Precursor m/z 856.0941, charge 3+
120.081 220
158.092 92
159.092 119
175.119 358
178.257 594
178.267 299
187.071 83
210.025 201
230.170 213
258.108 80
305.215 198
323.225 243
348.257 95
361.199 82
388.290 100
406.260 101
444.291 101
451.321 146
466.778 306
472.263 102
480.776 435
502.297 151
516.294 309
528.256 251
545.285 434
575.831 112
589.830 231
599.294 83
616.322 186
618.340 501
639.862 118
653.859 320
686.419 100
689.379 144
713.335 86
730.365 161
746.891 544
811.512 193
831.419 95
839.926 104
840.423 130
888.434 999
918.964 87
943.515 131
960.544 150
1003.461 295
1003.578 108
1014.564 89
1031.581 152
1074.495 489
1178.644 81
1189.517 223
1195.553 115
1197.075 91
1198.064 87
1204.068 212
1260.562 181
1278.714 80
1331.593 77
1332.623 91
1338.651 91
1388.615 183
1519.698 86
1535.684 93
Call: [TMTpro]-RLEQEAFGAADADGTNAPSWR
Chance of being right: 99%
Modifications: a TMTpro tag on the N-terminus
Mass error: +2.8 ppm
Share of listed intensity explained: 69%
Bonds covered: 15 of 20
Taxon: Mus musculus
Precursor neutral mass: 2565.260 Da
Ions assigned: 120.081 (imm F), 158.092 (y1-NH3), 159.092 (imm W), 175.119 (y1), 187.071 (int. AD), 258.108 (int. EQ), 305.215 (tag ion), 361.199 (y2), 472.263 (b5-NH3 2+), 480.776 (b5 2+), 516.294 (b6 2+), 528.256 (y4-NH3), 545.285 (y4), 589.830 (b7 2+), 599.294 (y5-NH3), 616.322 (y5), 618.340 (b8 2+), 653.859 (b9 2+), 686.419 (b3-NH3), 689.379 (b10 2+), 713.335 (y6-NH3), 730.365 (y6), 746.891 (b11 2+), 831.419 (y7), 839.926 (b13 2+), 840.423 (b13 2+ isotope), 888.434 (y8), 918.964 (b15 2+), 943.515 (b5-NH3), 960.544 (b5), 1003.461 (y9), 1014.564 (b6-NH3), 1031.581 (b6), 1074.495 (y10), 1178.644 (b7), 1189.517 (y11), 1260.562 (y12), 1331.593 (y13), 1388.615 (y14), 1535.684 (y15)

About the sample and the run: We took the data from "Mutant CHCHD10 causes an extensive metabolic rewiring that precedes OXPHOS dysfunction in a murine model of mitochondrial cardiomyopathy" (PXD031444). Taxonomy: Mus musculus. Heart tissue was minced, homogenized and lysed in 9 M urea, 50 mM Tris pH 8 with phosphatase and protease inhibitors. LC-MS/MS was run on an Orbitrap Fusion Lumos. The sample: material: heart. The digesting enzyme was trypsin. Fragmentation was carried out by HCD, with Orbitrap Fusion Lumos as the instrument.